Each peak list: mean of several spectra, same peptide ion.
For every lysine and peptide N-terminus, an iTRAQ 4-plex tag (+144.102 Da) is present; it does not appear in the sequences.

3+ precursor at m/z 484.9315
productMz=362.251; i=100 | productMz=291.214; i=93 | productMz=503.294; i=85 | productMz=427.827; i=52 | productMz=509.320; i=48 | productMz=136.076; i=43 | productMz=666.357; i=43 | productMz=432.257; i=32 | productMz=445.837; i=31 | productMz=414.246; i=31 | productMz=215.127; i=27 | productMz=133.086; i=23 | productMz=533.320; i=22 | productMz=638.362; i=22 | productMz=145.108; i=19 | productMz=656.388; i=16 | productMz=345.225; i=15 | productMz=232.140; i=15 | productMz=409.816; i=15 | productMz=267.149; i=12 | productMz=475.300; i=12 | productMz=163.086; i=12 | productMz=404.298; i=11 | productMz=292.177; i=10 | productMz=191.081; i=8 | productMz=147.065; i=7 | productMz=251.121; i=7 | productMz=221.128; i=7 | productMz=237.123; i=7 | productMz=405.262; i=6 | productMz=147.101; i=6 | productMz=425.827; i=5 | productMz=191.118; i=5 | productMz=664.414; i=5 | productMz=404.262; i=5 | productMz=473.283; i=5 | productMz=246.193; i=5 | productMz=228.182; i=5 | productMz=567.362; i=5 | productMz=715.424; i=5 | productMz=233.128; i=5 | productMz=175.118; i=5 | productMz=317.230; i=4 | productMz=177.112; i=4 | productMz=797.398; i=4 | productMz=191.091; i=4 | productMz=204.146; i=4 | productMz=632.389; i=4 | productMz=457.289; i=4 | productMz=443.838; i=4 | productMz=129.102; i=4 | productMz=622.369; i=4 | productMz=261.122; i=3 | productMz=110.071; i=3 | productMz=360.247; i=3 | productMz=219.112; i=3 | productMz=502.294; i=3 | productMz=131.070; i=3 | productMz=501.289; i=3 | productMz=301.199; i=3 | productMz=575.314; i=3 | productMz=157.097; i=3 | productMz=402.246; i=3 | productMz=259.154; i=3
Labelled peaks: 291.214 (y1 +K) | 362.251 (y2 +A) | 509.320 (y3 +F) | 656.388 (y4 +F) | 232.140 (b1 +S) | 345.225 (b2 +L) | 432.257 (b3 +S) | 503.294 (b4 +A) | 666.357 (b5 +Y) | 797.398 (b6 +M) | 414.246 (b3-H2O) | 204.146 (a1) | 317.230 (a2) | 404.262 (a3) | 475.300 (a4) | 638.362 (a5) | 191.118 (internal-FA-CO) | 219.112 (internal-FA) | 136.076 (imm Y) | 145.108 (tag ion)
Rank 1: SLSAYMFFAK, confident
Modified residues: only the fixed ones
Bonds covered: 9 of 9

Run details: The sample comes from Plasmodium falciparum. Method used for fragmentation: HCD.